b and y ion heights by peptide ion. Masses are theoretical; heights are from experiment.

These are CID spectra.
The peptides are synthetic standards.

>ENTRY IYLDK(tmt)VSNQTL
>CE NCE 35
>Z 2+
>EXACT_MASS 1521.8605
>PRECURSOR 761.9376
      idx       m/z abundance assignment
---------------------------------------
        1   277.155         3        b2
        2   361.208         2        y3
        3   390.239         1        b3
        4   431.765         2      b5++
        5   475.251         3        y4
        6   505.266         3        b4
        7   509.808         2      y7++
        8   524.816         3      b7++
        9   562.283         8        y5
       10   567.322         3      y8++
       11   581.837         3      b8++
       12   623.864        12      y9++
       13   645.866        46      b9++
       14   661.352        24        y6
       15   696.390       100     b10++
       16   705.396        17     y10++
       17   862.524        13        b5
       18   961.592        32        b6
       19  1018.609         5        y7
       20  1048.624        12        b7
       21  1133.636         5        y8
       22  1162.667        11        b8
       23  1246.720         3        y9
       24  1290.725         3        b9

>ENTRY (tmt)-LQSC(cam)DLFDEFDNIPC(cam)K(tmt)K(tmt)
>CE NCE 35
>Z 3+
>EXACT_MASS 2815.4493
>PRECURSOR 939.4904
      idx       m/z abundance assignment
---------------------------------------
        1   343.254         5        b1
        2   376.276         5        y1
        3   447.286         1      y3++
        4   471.313         7        b2
        5   495.812        58      y4++
        6   552.354         9      y5++
        7   558.345         4        b3
        8   609.376        39      y6++
        9   666.889         6      y7++
       10   718.376         4        b4
       11   733.534         4        y2
       12   740.423         5      y8++
       13   804.945        36      y9++
       14   833.402        44        b5
       15   862.458         6     y10++
       16   893.564         6        y3
       17   946.487        15        b6
       18   990.617       100        y4
       19   992.534        26     y12++
       20  1050.048         2     y13++
       21  1093.555        20        b7
       22  1103.701         2        y5
       23  1130.063         3     y14++
       24  1173.579         7     y15++
       25  1208.582        29        b8
       26  1217.744         5        y6
       27  1221.098         9     b16++
       28  1237.608         6     y16++
       29  1332.771         5        y7
       30  1337.625        17        b9
       31  1479.839         1        y8
       32  1484.693         5       b10
       33  1599.720        22       b11
       34  1713.763         7       b12
       35  1723.909         2       y10
       36  1826.847         7       b13

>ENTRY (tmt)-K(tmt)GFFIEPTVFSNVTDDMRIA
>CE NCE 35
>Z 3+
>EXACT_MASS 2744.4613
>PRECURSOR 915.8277
      idx       m/z abundance assignment
---------------------------------------
        1   294.218         1      b1++
        2   322.728         1      b2++
        3   359.240         2        y3
        4   396.263         7      b3++
        5   469.797        15      b4++
        6   490.281        33        y4
        7   517.750         1      y9++
        8   526.339        23      b5++
        9   587.428         4        b1
       10   590.860       100      b6++
       11   605.308        12        y5
       12   634.801         1     y11++
       13   639.387        14      b7++
       14   644.450         2        b2
       15   684.335         2     y12++
       16   689.910        34      b8++
       17   720.334         6        y6
       18   739.445        45      b9++
       19   783.385        11     y14++
       20   791.518         8        b3
       21   812.979        33     b10++
       22   821.382        29        y7
       23   847.906        10     y15++
       24   856.495        18     b11++
       25   904.448         4     y16++
       26   920.451         3        y8
       27   938.586         7        b4
       28   963.050        24     b13++
       29  1013.574         6     b14++
       30  1034.494        14        y9
       31  1051.670        14        b5
       32  1071.088        14     b15++
       33  1080.027         2     y19++
       34  1121.526        33       y10
       35  1128.601        43     b16++
       36  1180.713        45        b6
       37  1194.121         3     b17++
       38  1268.594        38       y11
       39  1367.662         6       y12
       40  1378.813         2        b8
       41  1468.710         3       y13
       42  1477.882         3        b9
       43  1565.763        24       y14
       44  1694.805         4       y15

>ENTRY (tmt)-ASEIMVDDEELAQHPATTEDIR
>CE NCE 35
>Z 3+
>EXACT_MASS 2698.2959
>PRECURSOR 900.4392
      idx       m/z abundance assignment
---------------------------------------
        1   288.203        17        y2
        2   403.230         1        y3
        3   517.282         2        b3
        4   520.262         2      y9++
        5   584.291         1     y10++
        6   619.810         3     y11++
        7   630.366         5        b4
        8   633.320         4        y5
        9   676.352         4     y12++
       10   734.368         6        y6
       11   740.873         3     y13++
       12   761.406         9        b5
       13   805.405         8        y7
       14   860.475        16        b6
       15   862.908         6     y15++
       16   920.421         1     y16++
       17   947.956         2     b15++
       18   969.956         1     y17++
       19   975.502        13        b7
       20   983.475         4     b16++
       21  1033.999         3     b17++
       22  1035.476         2     y18++
       23  1039.517        17        y9
       24  1090.529         8        b8
       25  1092.018         4     y19++
       26  1149.044         5     b19++
       27  1167.575         8       y10
       28  1200.055         2     y21++
       29  1206.557       100     b20++
       30  1219.571         5        b9
       31  1238.612         8       y11
       32  1263.099         4     b21++
       33  1348.614        11       b10
       34  1461.698         4       b11
       35  1532.735         6       b12
       36  1660.794        10       b13
       37  1797.853         4       b14

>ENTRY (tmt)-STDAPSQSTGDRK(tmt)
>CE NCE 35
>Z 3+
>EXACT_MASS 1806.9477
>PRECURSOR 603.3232
      idx       m/z abundance assignment
---------------------------------------
        1   266.692        28      y2++
        2   317.202         3        b1
        3   376.276        18        y1
        4   403.240         3      y5++
        5   418.250         4        b2
        6   446.756         5      y6++
        7   510.785         7      y7++
        8   532.377        14        y2
        9   533.277       100        b3
       10   554.301         7      y8++
       11   638.346        94     y10++
       12   647.404         2        y3
       13   695.860         3     y11++
       14   701.367         2        b5
       15   704.425         3        y4
       16   716.847         5     b12++
       17   746.384        12     y12++
       18   788.399        10        b6
       19   805.473         4        y5
       20   892.505         4        y6
       21   916.457         3        b7
       22  1003.489         1        b8
       23  1020.564         2        y7
       24  1204.648         1        y9
       25  1276.585        11       b11

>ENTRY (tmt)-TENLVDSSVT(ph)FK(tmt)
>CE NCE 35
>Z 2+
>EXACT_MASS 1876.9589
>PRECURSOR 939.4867
      idx       m/z abundance assignment
---------------------------------------
        1   376.276         2        y1
        2   523.344         4        y2
        3   786.456         2        b5
        4   890.459       100        y5
        5   901.483         8        b6
        6   977.491         2        y6

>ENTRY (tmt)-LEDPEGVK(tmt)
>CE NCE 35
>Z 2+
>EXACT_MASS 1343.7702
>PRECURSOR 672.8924
      idx       m/z abundance assignment
---------------------------------------
        1   343.254         4        b1
        2   376.276         8        y1
        3   472.297         9        b2
        4   475.344         1        y2
        5   532.366        13        y3
        6   587.324       100        b3
        7   661.408         1        y4
        8   758.461       100        y5
        9   813.419         7        b5
       10   870.441         2        b6
       11   873.488         5        y6
       12   969.509         4        b7
       13  1002.531         4        y7

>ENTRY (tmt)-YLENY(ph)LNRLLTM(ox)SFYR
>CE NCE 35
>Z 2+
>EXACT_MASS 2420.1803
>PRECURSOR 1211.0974
      idx       m/z abundance assignment
---------------------------------------
        1   338.182         1        y2
        2   393.234        30        b1
        3   485.251        25        y3
        4   506.318        34        b2
        5   572.283        50        y4
        6   635.360       100        b3
        7   658.843         3     y10++
        8   688.334         5      b8++
        9   719.318        26        y5
       10   744.876         7      b9++
       11   749.403        53        b4
       12   801.418         8     b10++
       13   820.366        32        y6
       14   836.899         8     y12++
       15   851.942        68     b11++
       16   893.921        17     y13++
       17   925.460        10     b12++
       18   933.450        36        y7
       19   958.442        15     y14++
       20   968.976        10     b13++
       21   992.433        27        b5
       22  1014.984        18     y15++
       23  1042.510        26     b14++
       24  1046.534        42        y8
       25  1105.517        37        b6
       26  1124.042        54     b15++
       27  1219.560        17        b7
       28  1316.678        15       y10
       29  1375.661        34        b8
       30  1429.762        13       y11
       31  1488.745        25        b9
       32  1601.829        61       b10
       33  1672.792        10       y12
       34  1702.877         8       b11
       35  1786.835        36       y13
       36  1849.912        12       b12
       37  1915.877         7       y14
       38  1936.944         1       b13

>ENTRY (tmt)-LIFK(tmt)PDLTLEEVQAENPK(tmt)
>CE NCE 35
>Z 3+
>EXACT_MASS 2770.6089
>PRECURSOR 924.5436
      idx       m/z abundance assignment
---------------------------------------
        1   343.254         5        b1
        2   358.711         4      y4++
        3   376.276        14        y1
        4   456.338         9        b2
        5   473.328       100        y2
        6   480.836         4      b4++
        7   572.314         2      y8++
        8   587.371        89        y3
        9   603.407         5        b3
       10   643.418         7      b7++
       11   693.377         4     y10++
       12   693.942        15      b8++
       13   716.414         9        y4
       14   743.901         3     y11++
       15   750.484        19      b9++
       16   787.451        11        y5
       17   800.443         2     y12++
       18   815.005        48     b10++
       19   857.957         4     y13++
       20   879.526        91     b11++
       21   906.483         2     y14++
       22   929.061        16     b12++
       23   960.665        15        b4
       24   993.090        56     b13++
       25  1014.578         6        y7
       26  1028.608        31     b14++
       27  1085.112         4     y15++
       28  1093.130        13     b15++
       29  1143.621         4        y8
       30  1172.744         7        b6
       31  1272.663         1        y9
       32  1285.828         2        b7
       33  1386.876         5        b8
       34  1499.960         1        b9
       35  1599.879         2       y12
       36  1629.003         2       b10
       37  1758.045         2       b11
       38  1857.114         1       b12

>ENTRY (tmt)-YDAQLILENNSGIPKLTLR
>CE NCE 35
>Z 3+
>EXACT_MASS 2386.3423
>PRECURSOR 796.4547
      idx       m/z abundance assignment
---------------------------------------
        1   288.203         3        y2
        2   315.719         5      y5++
        3   364.245         3      y6++
        4   389.251        11        y3
        5   420.787         5      y7++
        6   449.298         5      y8++
        7   492.814         6      y9++
        8   502.335        15        y4
        9   508.260         9        b2
       10   549.835         8     y10++
       11   579.298         8        b3
       12   606.857        29     y11++
       13   630.430         5        y5
       14   671.378        20     y12++
       15   707.356        38        b4
       16   727.482       100        y6
       17   784.462        39     y14++
       18   820.440        42        b5
       19   840.567         9        y7
       20   841.004         6     y15++
       21   897.588        29        y8
       22   933.524        65        b6
       23   940.552        15     y17++
       24   984.620        15        y9
       25   998.065        14     y18++
       26  1000.057        11     b16++
       27  1046.608        21        b7
       28  1050.581        12     b17++
       29  1098.663        15       y10
       30  1107.123        14     b18++
       31  1175.651        24        b8
       32  1212.706         9       y11
       33  1289.694         6        b9
       34  1341.749         8       y12
       35  1454.833         6       y13
       36  1547.790         5       b12
       37  1660.874         6       b13

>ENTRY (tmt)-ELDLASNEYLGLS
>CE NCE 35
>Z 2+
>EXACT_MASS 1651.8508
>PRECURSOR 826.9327
      idx       m/z abundance assignment
---------------------------------------
        1   359.213         3        b1
        2   389.239         6        y4
        3   472.297         6        b2
        4   552.303         6        y5
        5   587.324        10        b3
        6   681.345        23        y6
        7   700.408        19        b4
        8   771.445        55        b5
        9   795.388       100        y7
       10   858.477        10        b6
       11   882.420         6        y8
       12   953.457         6        y9
       13   972.520         6        b7
       14  1066.542         3       y10
       15  1101.562        19        b8
       16  1264.626        19        b9
       17  1377.710        16       b10
       18  1434.731        10       b11